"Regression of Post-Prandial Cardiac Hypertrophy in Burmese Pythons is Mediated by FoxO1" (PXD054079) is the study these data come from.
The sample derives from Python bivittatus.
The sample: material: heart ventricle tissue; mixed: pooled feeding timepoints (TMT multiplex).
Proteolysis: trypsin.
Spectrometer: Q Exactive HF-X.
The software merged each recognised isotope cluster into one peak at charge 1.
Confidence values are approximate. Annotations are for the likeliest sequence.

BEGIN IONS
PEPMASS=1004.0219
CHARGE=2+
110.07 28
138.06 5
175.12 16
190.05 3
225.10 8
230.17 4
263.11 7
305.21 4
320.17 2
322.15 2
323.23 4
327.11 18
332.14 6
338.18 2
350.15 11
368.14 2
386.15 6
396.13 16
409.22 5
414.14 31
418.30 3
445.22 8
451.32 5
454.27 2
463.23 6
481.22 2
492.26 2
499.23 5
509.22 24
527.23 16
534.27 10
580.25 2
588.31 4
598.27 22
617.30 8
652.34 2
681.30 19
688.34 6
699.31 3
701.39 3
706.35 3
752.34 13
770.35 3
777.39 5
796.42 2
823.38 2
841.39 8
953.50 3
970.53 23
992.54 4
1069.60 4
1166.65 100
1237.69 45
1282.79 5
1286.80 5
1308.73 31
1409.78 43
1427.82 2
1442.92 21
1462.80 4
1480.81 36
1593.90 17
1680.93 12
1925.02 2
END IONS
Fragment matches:
175.12,y1
588.31,y5
701.39,y6
970.53,y9
1069.60,y10
1166.65,y11
1237.69,y12
1308.73,y13
1409.78,y14
1480.81,y15
1593.90,y16
1680.93,y17
190.05,b1
327.11,b2
414.14,b3
527.23,b4
598.27,b5
699.31,b6
770.35,b7
841.39,b8
953.50,y9-17
1462.80,y15-18
263.11,b2-64
350.15,b3-64
396.13,b3-18
463.23,b4-64
509.22,b4-18
534.27,b5-64
580.25,b5-18
681.30,b6-18
706.35,b7-64
752.34,b7-18
777.39,b8-64
823.38,b8-18
386.15,a3
499.23,a4
225.10,internal-HS
320.17,internal-HSL-18
338.18,internal-HSL
409.22,internal-HSLA
454.27,internal-PTALA
110.07,H immonium
Peptide call: (ac)-M(ox)HSLATAAPVPTALAQVDR
Estimated confidence: 99%
Modified residues: acetylation on the N-terminus and oxidation on M1
Bond coverage: 13 of 18
Protein: CCR4-NOT transcription complex subunit 9 (CNOT9, A0A9F2R2Y6)